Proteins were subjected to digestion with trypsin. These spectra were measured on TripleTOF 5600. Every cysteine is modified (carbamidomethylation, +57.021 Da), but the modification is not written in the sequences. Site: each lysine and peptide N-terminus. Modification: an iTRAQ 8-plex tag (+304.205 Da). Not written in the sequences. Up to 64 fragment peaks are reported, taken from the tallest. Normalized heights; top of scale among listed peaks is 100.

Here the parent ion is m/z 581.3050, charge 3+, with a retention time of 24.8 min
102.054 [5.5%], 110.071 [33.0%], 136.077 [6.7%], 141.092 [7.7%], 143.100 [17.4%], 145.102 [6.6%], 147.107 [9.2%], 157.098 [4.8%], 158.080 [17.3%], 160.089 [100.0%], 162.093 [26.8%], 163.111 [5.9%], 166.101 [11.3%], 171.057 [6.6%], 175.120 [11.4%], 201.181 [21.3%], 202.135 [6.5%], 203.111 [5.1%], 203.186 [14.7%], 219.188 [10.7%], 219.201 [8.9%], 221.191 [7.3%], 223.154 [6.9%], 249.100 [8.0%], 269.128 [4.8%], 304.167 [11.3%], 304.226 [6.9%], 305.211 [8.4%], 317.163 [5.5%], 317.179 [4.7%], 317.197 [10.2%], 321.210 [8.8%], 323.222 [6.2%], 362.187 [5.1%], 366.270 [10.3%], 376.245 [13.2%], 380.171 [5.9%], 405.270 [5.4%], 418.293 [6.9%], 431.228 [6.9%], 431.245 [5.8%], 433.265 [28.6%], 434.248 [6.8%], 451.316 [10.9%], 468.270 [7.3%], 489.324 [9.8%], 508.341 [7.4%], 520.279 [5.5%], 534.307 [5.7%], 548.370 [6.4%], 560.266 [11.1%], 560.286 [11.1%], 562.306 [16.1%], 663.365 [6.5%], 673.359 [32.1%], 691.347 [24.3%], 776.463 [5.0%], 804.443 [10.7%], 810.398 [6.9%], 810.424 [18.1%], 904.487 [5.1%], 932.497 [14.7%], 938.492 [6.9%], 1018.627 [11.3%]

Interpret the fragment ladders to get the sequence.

A precursor at m/z 581.3050 with charge 3+ means a neutral mass of 1740.893 Da.

The y series goes from the C-terminus, and its starting value is water plus a proton (19.018):
y1 175.120: +156.102 = R
y3 431.228: +256.108 = a mass that would fit Q + Q
y4 560.286: +129.058 = E
y5 673.359: +113.073 = L/I
y6 810.424: +137.065 = H
y7 938.492: +128.068 = Q
From the final y ion to the whole peptide (MH+): 803.41 = an open gap

b series read N-terminus first; origin at a proton (1.007):
b1 433.265: +432.258 = Q with the terminal +304.21
b2 562.306: +129.041 = E
b3 691.347: +129.041 = E
b4 804.443: +113.096 = L/I
b5 932.497: +128.054 = Q

Result: QEELQHLE{256.108}R, incomplete where a mass is shown. Read L as L or I.

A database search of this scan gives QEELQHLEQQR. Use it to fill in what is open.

256.108 Da is QQ, whose residues add up to 256.117.
Total: 1740.906 Da calculated, 1740.893 Da from the precursor.

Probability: 0.99
Explained peaks:
102.05: imm(E)
110.07: imm(H)
175.12: y1
305.21: whole tag
405.27: a1
431.23: y3
433.27: b1
560.29: y4
562.31: b2
663.37: a3
673.36: y5
691.35: b3
804.44: b4
810.42: y6
932.50: b5
938.49: y7